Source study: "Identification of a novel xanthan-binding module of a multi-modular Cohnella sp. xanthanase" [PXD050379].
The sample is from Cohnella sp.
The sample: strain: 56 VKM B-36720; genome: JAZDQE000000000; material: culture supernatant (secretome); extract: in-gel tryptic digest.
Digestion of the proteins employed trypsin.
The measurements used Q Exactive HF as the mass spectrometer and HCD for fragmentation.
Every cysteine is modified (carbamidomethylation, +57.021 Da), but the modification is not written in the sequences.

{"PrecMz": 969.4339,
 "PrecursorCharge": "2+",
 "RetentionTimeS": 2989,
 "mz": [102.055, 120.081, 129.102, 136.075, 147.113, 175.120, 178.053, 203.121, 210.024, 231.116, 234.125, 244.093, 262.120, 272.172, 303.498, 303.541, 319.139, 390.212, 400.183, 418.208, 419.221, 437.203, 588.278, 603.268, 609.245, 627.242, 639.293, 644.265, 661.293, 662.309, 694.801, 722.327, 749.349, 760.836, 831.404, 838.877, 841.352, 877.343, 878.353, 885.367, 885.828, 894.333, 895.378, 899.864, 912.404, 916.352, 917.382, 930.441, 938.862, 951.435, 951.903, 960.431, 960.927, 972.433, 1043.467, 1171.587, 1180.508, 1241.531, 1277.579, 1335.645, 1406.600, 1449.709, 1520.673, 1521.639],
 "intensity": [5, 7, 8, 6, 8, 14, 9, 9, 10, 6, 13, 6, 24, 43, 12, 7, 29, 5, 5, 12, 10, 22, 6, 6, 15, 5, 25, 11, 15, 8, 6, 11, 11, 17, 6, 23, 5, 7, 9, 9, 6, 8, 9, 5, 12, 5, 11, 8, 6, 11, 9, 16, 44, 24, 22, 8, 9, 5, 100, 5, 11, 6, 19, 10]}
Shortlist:
  NFGVNEPHASYLGDMMR (confident, 99%)
Modifications: none
Formula: C83H124N24O26S2
Precursor mass error: -1.4 ppm
Bonds covered: 13 of 16
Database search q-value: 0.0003
Protein match: Glycoside hydrolase family 9 protein (KB449_19600, A0ABT6TK39)
Observed mass: 1936.853 Da
Residues the ladder does not order: S10-Y11, G13-D14
Annotation: y11 = 1277.579, prec-NH3++ = 960.927, b3 = 319.139, y11++ = 639.293, b2 = 262.120, y8 = 972.433, y15++ = 838.877, y3 = 437.203, y9 = 1043.467, y13 = 1520.673, y13++ = 760.836, prec-H2O++ = 960.431, b6 = 661.293, y5 = 609.245, y1 = 175.120, a2 = 234.125, y16++ = 912.404, b4 = 418.208, b6-NH3 = 644.265, y12 = 1406.600, y6 = 722.327, y10 = 1180.508, immonium F = 120.081, immonium Y = 136.075, int(NE) = 244.093, y12-H2O++ = 694.801, a4 = 390.212, int(GVNE) = 400.183, immonium E = 102.055